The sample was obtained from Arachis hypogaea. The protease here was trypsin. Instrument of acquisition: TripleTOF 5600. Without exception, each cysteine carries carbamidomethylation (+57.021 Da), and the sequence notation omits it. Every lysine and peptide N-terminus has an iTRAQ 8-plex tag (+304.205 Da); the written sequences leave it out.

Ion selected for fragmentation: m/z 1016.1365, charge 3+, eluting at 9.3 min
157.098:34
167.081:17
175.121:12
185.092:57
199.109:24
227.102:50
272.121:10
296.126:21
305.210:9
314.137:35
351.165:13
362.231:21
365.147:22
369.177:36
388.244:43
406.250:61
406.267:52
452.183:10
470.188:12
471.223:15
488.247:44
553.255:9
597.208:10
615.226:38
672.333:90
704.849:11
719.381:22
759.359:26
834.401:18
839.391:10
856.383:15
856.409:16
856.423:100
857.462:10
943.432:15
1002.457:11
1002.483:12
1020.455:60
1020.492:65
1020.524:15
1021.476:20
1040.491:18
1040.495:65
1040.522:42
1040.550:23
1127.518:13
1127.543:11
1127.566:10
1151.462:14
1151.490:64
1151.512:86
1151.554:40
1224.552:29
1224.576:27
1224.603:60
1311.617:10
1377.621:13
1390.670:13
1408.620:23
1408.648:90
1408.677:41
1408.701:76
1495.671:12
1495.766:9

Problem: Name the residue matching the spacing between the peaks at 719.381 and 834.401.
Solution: It works out to 115.020, which fits aspartate (D) (residue mass 115.027).

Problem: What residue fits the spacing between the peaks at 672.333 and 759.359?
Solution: The separation is 87.026, consistent with serine (S) at residue mass 87.032.

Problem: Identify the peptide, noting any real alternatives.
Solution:
- TPTDDADMPESSSPSPSPSPSPSPSER - 99%

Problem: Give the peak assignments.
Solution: 856.42 [y8], 672.33 [y6], 1151.51 [b8], 1020.49 [b7], 1040.50 [y10], 406.27 [b1], 488.25 [y4], 1408.68 [y14], 615.23 [int PTDDAD], 369.18 [int SPSP], 314.14 [int PTD], 1224.58 [y12], 759.36 [y7], 719.38 [b4], 296.13 [int PTD-18], 834.40 [b5], 943.43 [y9], 471.22 [y4-17], 1390.67 [y14-18], 1377.62 [b10], 175.12 [y1], 1127.54 [y11], 704.85 [y14^2+], 1002.46 [b7-18], 1311.62 [y13], 839.39 [y8-17]

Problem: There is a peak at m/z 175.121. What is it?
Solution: That peak, m/z 175.121, is y1: the last residue (R), charge 1+.

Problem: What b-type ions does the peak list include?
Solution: b1, b4, b5, b7, b8 and b10.